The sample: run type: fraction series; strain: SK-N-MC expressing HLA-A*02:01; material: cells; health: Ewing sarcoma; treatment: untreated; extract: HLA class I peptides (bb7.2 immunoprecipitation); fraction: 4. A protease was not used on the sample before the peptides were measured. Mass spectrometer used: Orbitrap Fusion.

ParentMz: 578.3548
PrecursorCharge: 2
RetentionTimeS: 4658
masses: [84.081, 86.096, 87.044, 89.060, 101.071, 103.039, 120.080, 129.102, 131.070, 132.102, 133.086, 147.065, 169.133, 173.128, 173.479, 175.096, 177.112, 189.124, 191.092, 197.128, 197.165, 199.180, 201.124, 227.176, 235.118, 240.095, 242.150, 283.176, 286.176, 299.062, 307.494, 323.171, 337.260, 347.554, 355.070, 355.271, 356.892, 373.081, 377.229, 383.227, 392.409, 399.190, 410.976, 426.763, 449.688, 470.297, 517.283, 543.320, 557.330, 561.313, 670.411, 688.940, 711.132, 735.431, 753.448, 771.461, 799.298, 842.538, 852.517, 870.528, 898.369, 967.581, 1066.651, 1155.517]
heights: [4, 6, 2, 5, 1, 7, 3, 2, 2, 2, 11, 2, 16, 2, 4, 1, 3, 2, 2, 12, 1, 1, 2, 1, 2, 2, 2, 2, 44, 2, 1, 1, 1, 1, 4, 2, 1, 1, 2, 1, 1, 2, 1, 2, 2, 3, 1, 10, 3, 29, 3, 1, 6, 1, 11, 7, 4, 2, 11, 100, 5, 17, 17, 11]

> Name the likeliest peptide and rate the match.
KLLDSITVPVA - 99%

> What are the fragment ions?
189.124 y2+ +VA; 286.176 y3+ +P; 355.271 b3+ +KLL; 470.297 b4+ +D; 557.330 b5+ +S; 670.411 b6+ +I; 771.461 b7+ +T; 870.528 b8+ +V; 967.581 b9+ +P; 1066.651 b10+ +V; 337.260 b3-H2O+; 753.448 b7-H2O+; 377.229 b7-H2O++; 852.517 b8-H2O+; 426.763 b8-H2O++; 842.538 a8+; 169.133 internal VP-CO; 173.128 internal SI-CO; 197.128 internal VP; 199.180 internal LL-CO; 201.124 internal SI; 227.176 internal LL; 84.081 Imm-K-NH3; 86.096 Imm-L/I

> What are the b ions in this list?
b3, b4, b5, b6, b7, b8, b9 and b10.